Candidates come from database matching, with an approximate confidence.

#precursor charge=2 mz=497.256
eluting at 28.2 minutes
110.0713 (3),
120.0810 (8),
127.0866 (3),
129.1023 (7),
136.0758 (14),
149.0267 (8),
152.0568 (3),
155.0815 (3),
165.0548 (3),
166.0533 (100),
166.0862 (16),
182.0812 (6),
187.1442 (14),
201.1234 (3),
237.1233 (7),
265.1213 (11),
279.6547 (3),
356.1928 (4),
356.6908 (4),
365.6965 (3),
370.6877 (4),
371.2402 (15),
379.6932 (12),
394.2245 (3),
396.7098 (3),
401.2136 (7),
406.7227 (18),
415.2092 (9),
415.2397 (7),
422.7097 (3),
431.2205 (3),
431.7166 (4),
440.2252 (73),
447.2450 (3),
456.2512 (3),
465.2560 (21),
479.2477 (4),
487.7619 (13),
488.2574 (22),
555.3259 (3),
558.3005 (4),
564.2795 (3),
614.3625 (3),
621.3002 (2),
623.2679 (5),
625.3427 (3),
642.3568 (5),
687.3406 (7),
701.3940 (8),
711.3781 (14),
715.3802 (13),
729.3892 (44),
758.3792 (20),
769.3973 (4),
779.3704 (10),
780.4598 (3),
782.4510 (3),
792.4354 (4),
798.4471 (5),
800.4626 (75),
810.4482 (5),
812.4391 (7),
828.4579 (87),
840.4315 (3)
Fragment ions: y1 = 166.05; a2 = 187.14; y2-CH4SO = 201.12; y2 = 265.12; b7-H2O++ = 356.19; b3 = 371.24; prec-CH4SO++ = 465.26; b5 = 555.33; a6 = 614.36; y6 = 623.27; b6 = 642.36; a7 = 701.39; b7-H2O = 711.38; b7 = 729.39; y7 = 779.37; a8 = 800.46; b8-H2O = 810.45; b8 = 828.46
Likeliest peptide: TIRPSSSVM(+15.99)
How sure: 0.99
Modifications: oxidation on M9
Formula: C40H72N12O15S
Monoisotopic mass: 992.4961 Da
Intensity explained: 54%
Cleavages seen: 6 of 8
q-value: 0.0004
Protein match: Tubulointerstitial nephritis antigen-like (TINAGL1, Q9GZM7)
Species: Homo sapiens
Observed mass: 992.497 Da
Order not fixed by the main ion series: T1-I2, P4-S5

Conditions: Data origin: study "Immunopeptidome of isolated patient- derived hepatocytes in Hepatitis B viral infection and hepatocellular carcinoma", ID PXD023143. Organism(s): Homo sapiens. Sample conditions: extract: HLA-I bound peptides (immunoprecipitation). Proteolytic digestion was not part of the sample preparation. Tandem mass spectra were obtained on Orbitrap Fusion Lumos by means of HCD fragmentation.